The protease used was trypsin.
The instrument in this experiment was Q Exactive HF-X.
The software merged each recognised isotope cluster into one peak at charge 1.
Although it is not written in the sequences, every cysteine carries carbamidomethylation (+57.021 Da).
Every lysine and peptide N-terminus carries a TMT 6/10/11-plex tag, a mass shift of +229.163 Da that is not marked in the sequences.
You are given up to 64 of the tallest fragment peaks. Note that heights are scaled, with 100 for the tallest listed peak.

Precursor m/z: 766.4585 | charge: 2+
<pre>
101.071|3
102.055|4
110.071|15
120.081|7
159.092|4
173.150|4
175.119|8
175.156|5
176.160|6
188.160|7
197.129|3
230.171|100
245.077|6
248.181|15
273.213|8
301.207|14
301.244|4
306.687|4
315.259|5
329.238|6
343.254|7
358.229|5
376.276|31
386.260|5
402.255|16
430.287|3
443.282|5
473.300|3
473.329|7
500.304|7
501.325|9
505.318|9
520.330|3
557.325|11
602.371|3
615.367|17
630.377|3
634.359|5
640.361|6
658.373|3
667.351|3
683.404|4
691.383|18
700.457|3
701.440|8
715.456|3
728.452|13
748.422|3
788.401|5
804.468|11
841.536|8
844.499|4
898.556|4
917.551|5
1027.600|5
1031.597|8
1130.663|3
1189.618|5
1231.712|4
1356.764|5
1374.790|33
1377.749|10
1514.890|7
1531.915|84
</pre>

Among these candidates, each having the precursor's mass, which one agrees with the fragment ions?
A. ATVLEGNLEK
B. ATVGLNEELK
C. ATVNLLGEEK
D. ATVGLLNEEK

C, peptide ATVNLLGEEK. Count the b and y ions that match: 9 for A, 7 for B, 17 for C and 11 for D.

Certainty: firm
Ion assignments: E immonium = 102.055; whole tag = 230.171; a_1 = 273.213; b_1 = 301.207; y_1 = 376.276; b_2 = 402.255; a_3 = 473.329; b_3 = 501.325; y_2 = 505.318; y_8-NH3++ = 557.325; b_4 = 615.367; y_3 = 634.359; y_4 = 691.383; a_5 = 700.457; b_5 = 728.452; y_5 = 804.468; b_6 = 841.536; b_7 = 898.556; y_6 = 917.551; b_8 = 1027.600; y_7 = 1031.597; y_8 = 1130.663; y_9 = 1231.712; prec = 1531.915